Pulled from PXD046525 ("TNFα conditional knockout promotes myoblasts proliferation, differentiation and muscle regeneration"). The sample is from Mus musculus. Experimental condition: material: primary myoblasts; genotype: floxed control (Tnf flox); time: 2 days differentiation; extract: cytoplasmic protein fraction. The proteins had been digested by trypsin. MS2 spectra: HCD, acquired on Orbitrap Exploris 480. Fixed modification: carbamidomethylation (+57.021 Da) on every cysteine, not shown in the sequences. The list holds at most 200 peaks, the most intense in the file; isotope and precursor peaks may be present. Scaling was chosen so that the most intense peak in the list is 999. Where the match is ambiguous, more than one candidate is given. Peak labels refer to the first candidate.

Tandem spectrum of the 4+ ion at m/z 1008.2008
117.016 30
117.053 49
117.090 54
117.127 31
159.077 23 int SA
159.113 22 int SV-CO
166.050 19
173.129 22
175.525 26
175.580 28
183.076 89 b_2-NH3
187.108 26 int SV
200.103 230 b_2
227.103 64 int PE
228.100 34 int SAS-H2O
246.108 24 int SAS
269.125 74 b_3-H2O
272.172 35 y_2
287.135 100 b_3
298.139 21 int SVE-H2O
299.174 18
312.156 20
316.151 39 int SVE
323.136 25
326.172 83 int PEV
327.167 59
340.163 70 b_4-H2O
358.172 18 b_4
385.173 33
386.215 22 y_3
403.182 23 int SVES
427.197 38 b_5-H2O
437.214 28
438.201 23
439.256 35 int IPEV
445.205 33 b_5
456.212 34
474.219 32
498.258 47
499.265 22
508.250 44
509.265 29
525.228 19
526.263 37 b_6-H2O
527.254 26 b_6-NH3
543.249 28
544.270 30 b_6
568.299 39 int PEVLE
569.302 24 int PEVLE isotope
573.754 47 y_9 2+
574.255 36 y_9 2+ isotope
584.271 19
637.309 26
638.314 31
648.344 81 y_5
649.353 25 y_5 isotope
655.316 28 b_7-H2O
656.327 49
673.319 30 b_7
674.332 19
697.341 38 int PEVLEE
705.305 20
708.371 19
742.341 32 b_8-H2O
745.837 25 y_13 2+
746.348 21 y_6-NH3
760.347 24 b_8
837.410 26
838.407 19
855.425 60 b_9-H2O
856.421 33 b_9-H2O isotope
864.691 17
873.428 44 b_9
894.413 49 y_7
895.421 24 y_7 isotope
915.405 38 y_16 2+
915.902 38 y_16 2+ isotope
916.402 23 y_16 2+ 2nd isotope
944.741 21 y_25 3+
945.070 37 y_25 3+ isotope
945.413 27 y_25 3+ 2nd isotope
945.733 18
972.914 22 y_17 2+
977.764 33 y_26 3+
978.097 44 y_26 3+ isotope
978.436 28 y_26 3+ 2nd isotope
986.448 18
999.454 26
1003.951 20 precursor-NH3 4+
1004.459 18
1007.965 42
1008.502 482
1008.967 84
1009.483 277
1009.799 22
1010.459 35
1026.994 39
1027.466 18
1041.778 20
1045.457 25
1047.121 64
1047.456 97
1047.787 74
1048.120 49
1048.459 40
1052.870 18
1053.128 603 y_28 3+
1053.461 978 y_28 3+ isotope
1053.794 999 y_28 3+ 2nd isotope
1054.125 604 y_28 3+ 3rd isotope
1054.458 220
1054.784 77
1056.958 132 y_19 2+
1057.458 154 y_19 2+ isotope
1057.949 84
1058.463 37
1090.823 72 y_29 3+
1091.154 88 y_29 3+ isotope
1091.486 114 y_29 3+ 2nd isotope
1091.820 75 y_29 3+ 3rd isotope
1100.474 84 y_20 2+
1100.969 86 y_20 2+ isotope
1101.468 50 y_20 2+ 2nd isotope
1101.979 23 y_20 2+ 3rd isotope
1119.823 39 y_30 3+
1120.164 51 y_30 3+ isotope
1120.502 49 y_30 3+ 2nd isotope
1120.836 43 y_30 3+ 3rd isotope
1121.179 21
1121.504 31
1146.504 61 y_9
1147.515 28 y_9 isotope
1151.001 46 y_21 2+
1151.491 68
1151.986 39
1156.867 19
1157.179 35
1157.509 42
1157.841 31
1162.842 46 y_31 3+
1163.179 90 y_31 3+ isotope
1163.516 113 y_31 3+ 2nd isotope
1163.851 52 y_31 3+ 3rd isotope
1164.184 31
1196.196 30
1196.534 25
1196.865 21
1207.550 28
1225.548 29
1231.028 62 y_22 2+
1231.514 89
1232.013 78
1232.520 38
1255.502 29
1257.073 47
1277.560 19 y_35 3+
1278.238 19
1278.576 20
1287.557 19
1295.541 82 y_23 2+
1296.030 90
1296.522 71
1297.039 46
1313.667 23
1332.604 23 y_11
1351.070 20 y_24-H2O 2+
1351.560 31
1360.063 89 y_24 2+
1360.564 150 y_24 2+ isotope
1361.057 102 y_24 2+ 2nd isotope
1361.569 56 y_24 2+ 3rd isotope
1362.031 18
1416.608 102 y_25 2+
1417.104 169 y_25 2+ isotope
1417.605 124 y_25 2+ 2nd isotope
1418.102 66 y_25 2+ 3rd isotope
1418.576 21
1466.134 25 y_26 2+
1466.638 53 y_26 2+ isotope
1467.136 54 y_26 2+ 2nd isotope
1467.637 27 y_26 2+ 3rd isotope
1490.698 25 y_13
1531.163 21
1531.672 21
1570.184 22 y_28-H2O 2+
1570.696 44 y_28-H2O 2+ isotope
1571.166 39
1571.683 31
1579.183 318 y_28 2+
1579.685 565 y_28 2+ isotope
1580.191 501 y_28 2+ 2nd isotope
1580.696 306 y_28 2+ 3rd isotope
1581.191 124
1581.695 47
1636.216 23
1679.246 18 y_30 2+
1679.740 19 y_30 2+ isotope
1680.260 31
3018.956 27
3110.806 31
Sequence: AQSASVESIPEVLEECTSPADHSDSASVHDMDYVNPR (confidence 99%)
Modifications: only the fixed ones
Mass error: +2.5 ppm
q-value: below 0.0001
Protein's organism: Mus musculus